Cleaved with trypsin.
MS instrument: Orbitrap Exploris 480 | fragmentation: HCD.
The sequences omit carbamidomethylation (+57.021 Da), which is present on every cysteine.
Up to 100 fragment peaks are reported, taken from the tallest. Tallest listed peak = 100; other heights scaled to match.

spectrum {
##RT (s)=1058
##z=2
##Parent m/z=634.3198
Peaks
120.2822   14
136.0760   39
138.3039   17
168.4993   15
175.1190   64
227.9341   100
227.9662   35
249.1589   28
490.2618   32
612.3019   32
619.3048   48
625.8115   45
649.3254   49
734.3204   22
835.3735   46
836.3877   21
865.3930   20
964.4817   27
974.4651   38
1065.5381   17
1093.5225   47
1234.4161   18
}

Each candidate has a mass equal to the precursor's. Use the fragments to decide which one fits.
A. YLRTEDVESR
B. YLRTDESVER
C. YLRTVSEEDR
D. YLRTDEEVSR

The answer is YLRTDESVER, option B.

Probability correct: 99%
Marked peaks:
* 175.1190 = y1
* 490.2618 = y4
* 619.3048 = y5
* 734.3204 = y6
* 835.3735 = y7
* 649.3254 = b5
* 865.3930 = b7
* 964.4817 = b8
* 1093.5225 = b9
* 974.4651 = y8-NH3
* 249.1589 = a2
* 625.8115 = prec-NH3++
* 136.0760 = imm. Y